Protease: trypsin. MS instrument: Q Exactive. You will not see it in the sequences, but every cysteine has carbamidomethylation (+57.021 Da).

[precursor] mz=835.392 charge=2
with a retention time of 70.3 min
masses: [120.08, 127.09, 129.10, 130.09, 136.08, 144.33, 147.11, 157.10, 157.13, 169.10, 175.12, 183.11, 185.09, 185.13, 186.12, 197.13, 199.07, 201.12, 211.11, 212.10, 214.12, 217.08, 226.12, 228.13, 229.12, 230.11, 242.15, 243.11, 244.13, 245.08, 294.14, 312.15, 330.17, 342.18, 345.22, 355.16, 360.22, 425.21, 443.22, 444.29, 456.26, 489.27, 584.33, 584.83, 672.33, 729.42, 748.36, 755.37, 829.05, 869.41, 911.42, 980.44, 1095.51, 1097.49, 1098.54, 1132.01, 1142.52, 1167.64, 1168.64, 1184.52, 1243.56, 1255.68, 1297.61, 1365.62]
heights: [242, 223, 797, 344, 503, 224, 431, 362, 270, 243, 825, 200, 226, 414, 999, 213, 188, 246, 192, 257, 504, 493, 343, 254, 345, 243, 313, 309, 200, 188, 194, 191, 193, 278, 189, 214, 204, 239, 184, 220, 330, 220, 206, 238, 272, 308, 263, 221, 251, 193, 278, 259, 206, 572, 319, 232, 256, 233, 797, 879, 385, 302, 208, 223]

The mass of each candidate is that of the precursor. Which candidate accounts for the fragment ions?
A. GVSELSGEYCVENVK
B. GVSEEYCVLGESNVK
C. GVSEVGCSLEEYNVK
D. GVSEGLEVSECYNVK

GVSELSGEYCVENVK, labeled A.

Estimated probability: 0.99
Fragment assignments: 147.11 y1+, 360.22 y3+, 489.27 y4+, 748.36 y6+, 911.42 y7+, 1097.49 y9+, 1184.52 y10+, 1297.61 y11+, 157.10 b2+, 244.13 b3+, 130.09 y1-NH3+, 226.12 b3-H2O+, 355.16 b4-H2O+, 129.10 a2+, 312.15 internal SEL-H2O, 330.17 internal SEL, 136.08 imm. Y